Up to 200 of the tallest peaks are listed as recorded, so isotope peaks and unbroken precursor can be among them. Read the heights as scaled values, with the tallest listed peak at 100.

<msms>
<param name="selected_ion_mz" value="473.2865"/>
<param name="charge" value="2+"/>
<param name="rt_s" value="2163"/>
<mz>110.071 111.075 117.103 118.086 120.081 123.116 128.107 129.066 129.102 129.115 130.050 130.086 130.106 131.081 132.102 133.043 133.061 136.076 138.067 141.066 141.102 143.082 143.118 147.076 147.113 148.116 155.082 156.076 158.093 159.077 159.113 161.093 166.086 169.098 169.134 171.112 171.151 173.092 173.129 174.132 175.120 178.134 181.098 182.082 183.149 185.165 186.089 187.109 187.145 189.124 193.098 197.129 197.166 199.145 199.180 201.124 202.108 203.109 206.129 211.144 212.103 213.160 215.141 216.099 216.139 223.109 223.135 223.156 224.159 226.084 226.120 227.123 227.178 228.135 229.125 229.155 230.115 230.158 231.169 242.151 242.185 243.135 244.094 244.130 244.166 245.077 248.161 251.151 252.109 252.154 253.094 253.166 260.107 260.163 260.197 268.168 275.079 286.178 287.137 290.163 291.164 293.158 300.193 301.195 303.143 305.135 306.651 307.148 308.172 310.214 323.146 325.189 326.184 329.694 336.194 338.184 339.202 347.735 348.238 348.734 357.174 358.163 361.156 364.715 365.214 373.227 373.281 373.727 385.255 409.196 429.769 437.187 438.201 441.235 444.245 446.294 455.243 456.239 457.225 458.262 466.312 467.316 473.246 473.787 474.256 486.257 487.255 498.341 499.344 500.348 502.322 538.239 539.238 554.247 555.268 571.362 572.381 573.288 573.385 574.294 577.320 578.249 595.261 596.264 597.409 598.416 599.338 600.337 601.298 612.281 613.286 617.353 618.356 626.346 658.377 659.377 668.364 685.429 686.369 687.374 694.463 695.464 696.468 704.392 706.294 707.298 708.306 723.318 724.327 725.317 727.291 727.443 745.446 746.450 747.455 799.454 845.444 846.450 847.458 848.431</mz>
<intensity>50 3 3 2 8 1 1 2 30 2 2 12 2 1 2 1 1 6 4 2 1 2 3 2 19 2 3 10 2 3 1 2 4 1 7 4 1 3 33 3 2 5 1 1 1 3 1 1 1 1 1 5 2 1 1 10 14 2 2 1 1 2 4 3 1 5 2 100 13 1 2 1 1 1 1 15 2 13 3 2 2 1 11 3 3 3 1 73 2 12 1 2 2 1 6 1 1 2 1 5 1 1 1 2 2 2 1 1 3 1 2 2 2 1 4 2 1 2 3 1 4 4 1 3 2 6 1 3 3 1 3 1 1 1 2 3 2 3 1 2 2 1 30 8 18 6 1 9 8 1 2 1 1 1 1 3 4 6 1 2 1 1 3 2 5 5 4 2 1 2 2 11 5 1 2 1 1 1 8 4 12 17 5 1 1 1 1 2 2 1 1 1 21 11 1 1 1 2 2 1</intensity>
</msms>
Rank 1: SLKDEIIK
Match probability: 0.99
Modified residues: none; Error: +4.4 ppm; Cleavages seen: 7 of 7; Species: Danio rerio; Observed mass: 944.558 Da
Fragment annotation: y1-H2O+ 129.102, y1-NH3+ 130.086, y1+ 147.113, y1+ 13C 148.116, a2+ 173.129, a2+ 13C 174.132, b2+ 201.124, y2-H2O+ 242.185, y2+ 260.197, int(DEI) 358.163, y6-NH3++ 364.715, y6-NH3++ 13C 365.214, y6++ 373.227, y3+ 373.281, y6++ 13C 373.727, y7++ 429.769, b4+ 444.245, int(LKDE) 486.257, y4+ 502.322, b5+ 573.288, b5+ 13C 574.294, y5-H2O+ 599.338, y5-H2O+ 13C 600.337, y5+ 617.353, y5+ 13C 618.356, a6+ 658.377, a6+ 13C 659.377, b6-H2O+ 668.364, b6+ 686.369, b6+ 13C 687.374, y6-H2O+ 727.443, y6+ 745.446, y6+ 13C 746.450, y6+ 13C2 747.455, b7+ 799.454

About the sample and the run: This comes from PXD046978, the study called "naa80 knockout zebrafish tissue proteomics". Derived from Danio rerio. Zebrafish carrying CRISPR knockout alleles of naa80, the actin N-terminal acetyltransferase, were used to test whether Naa80 acetylates actins in vivo. Skeletal muscle, heart and gut from wild-type, heterozygous and homozygous (two allele) adult fish were analysed by shotgun proteomics to read actin N-terminal acetylation status. Experimental condition: material: gut; genotype: wild type. Protease for the digest: trypsin. Instrument and fragmentation method: Orbitrap Exploris 480, HCD.